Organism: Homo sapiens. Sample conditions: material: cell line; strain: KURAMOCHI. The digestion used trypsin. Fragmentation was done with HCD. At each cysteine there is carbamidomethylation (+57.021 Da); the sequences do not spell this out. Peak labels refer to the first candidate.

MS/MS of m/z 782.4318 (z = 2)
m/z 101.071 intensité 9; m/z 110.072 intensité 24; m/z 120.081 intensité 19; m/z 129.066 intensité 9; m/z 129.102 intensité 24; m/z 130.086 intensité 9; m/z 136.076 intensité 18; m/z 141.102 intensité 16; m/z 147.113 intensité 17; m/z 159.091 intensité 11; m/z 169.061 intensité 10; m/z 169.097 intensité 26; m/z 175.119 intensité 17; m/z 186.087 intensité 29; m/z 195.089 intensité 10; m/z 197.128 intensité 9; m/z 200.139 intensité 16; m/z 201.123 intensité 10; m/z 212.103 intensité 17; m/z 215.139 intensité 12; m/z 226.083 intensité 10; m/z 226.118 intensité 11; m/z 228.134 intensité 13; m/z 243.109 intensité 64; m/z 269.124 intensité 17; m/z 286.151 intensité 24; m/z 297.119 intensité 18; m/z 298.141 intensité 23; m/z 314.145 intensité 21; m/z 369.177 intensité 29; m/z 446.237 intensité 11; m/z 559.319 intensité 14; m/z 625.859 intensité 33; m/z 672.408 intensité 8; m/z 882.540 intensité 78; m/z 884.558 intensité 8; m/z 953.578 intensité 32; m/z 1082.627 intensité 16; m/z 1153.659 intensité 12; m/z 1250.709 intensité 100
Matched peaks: 1250.709 [y12]; 882.540 [y8]; 243.109 [b3]; 625.859 [y12^2]; 953.578 [y9]; 369.177 [int. APAE]; 186.087 [b2]; 169.097 [int. AP]; 286.151 [a4]; 298.141 [int. PAE]; 314.145 [b4]; 297.119 [b4-NH3]; 175.119 [y1]; 1082.627 [y10]; 141.102 [int. AP-CO]; 559.319 [y5]; 1153.659 [y11]; 226.118 [int. GAP]; 446.237 [y4]; 169.061 [b2-NH3]; 226.083 [b3-NH3]; 201.123 [int. LS]; 101.071 [imm(Q)]; 129.066 [int. GA]; 672.408 [y6]
Likeliest peptide: GQGAPAEAPIILSSPR
Confidence: 99%
Modified residues: none
Chemical formula: C68H114N20O22
Theoretical neutral mass: 1562.8417 Da
Mass error: +4.7 ppm
Share of listed intensity explained: 74%
Cleavages seen: 11 of 15
From protein: Brother of CDO (BOC, Q9BWV1)
Position in protein: 467-482
Residues the ladder does not order: G1-Q2, P9-I10, S13-P15